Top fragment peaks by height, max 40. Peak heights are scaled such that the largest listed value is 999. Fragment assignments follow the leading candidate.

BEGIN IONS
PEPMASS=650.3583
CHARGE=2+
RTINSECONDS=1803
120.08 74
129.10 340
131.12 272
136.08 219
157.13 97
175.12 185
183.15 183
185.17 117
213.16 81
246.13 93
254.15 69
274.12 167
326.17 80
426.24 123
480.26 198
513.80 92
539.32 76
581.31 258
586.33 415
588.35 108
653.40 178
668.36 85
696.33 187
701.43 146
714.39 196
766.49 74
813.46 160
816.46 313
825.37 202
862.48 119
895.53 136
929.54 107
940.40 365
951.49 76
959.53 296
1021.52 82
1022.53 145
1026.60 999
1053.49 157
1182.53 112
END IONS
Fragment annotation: y1 +R at 175.12, y5 at 588.35, y6 +I at 701.43, y7 +D at 816.46, y8 +I at 929.54, y9 +P at 1026.60, y9²⁺ at 513.80, b2 +IC(cam) at 274.12, a2 at 246.13, PID internal at 326.17
Ranked matches:
1. IC(cam)PIDITLAQR (99%)
Modified residues: carbamidomethylation on C2
Mass error: +0.3 ppm
Bonds covered: 6 of 10
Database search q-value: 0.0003
Taxon: Homo sapiens
Neutral mass: 1298.702 Da
Probably mixed in: KVPGVTAIELDEDTGTFR/3 at m/z 650.01, with y5 at 581.31, b7 at 653.40, y6 at 696.33, b8 at 766.49, y7 at 825.37, b9 at 895.53, y8 at 940.40, y9 at 1053.49, y10 at 1182.53

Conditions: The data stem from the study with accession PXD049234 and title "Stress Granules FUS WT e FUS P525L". Sample species: Homo sapiens. Sample conditions: material: stress granule immunoprecipitate; genotype: FUS P525L; treatment: anti-GFP pull-down (GFP-G3BP1); stress: sodium arsenite 0.5 mM. For digestion, trypsin was used. Acquisition: HCD on Orbitrap Exploris 480.